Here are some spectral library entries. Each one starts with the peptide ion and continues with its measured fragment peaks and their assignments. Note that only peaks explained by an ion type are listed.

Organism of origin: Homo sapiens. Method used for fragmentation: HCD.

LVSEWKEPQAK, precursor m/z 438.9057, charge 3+
101.071  6.2% [immonium Q]
102.055  8.1% [immonium E]
129.102  60.5% [y1-H2O]
130.086  21.0% [y1-NH3]
147.112  25.9% [y1]
159.091  73.4% [immonium W]
159.111  8.3% [internal VS-CO]
169.097  7.4% [internal VS-H2O]
185.164  100.0% [a2]
187.107  5.7% [internal VS]
189.086  30.4% [internal SE-CO]
200.138  4.3% [y2-H2O]
201.122  4.7% [y2-NH3]
213.159  16.5% [b2]
217.081  19.9% [internal SE]
218.150  19.4% [y2]
226.117  16.8% [internal PQ]
297.154  13.9% [internal PQA]
315.182  8.1% [internal WK]
328.198  2.5% [y3-H2O]
329.182  5.4% [y3-NH3]
350.701  4.7% [y6^2+]
403.159  7.8% [internal SEW]
435.228  4.9% [y7-NH3^2+]
443.260  67.2% [y4]
443.741  23.8% [y7^2+]
499.258  8.8% [y8-H2O^2+]
508.260  4.7% [y8^2+]
551.779  27.9% [y9^2+]
554.292  25.1% [y5-H2O]
572.302  25.9% [y5]
601.313  9.3% [y10^2+]
700.397  29.7% [y6]
886.476  22.2% [y7]
Chance of being right: 99%

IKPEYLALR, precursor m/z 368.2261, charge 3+
136.076  26.1% [immonium Y]
157.134  11.5% [internal LA-CO]
158.092  7.2% [y1-NH3]
175.119  36.0% [y1]
185.129  9.3% [internal LA]
199.108  10.4% [internal PE-CO]
226.155  1.5% [internal KP]
227.102  23.1% [internal PE]
242.185  2.0% [b2]
271.176  8.9% [y2-NH3]
288.203  23.8% [y2]
342.214  2.1% [y3-NH3]
359.240  100.0% [y3]
390.164  15.2% [internal PEY]
422.241  2.3% [y7-H2O^2+]
431.246  2.3% [y7^2+]
451.253  1.6% [b4-NH3]
468.279  1.7% [b4]
472.324  31.9% [y4]
486.784  2.9% [y8-NH3^2+]
495.295  14.3% [y8^2+]
503.248  1.9% [internal PEYL]
518.260  9.9% [internal KPEY]
614.317  8.0% [b5-NH3]
631.341  6.8% [b5]
635.385  15.2% [y5]
764.427  7.6% [y6]
861.482  14.3% [y7]
Chance of being right: 99%

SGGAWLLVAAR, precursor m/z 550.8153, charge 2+
145.061  14.6% [b2]
158.093  8.4% [y1-NH3]
159.092  41.1% [immonium W]
175.119  25.8% [y1]
184.072  4.9% [b3-H2O]
185.165  36.9% [internal LV-CO]
199.181  6.2% [internal LL-CO]
202.082  69.1% [b3]
213.160  18.4% [internal LV]
227.176  9.3% [internal LL]
229.130  7.6% [y2-NH3]
242.150  9.8% [internal VAA]
245.125  16.3% [a4]
246.156  8.6% [y2]
255.110  5.1% [b4-H2O]
258.123  8.2% [internal AW]
273.119  23.6% [b4]
300.168  15.9% [y3-NH3]
315.146  4.9% [internal GAW]
317.193  20.6% [y3]
355.234  4.4% [internal LVAA]
371.206  3.5% [internal AWL]
399.235  5.1% [y4-NH3]
416.262  45.8% [y4]
428.227  4.7% [internal GAWL]
431.202  10.4% [a5]
441.188  4.0% [b5-H2O]
459.199  12.6% [b5]
512.319  4.4% [y5-NH3]
529.346  96.6% [y5]
544.286  4.5% [a6]
554.269  4.3% [b6-H2O]
572.282  6.6% [b6]
642.430  100.0% [y6]
828.509  90.1% [y7]
899.546  12.4% [y8]
956.565  8.7% [y9]
Chance of being right: 99%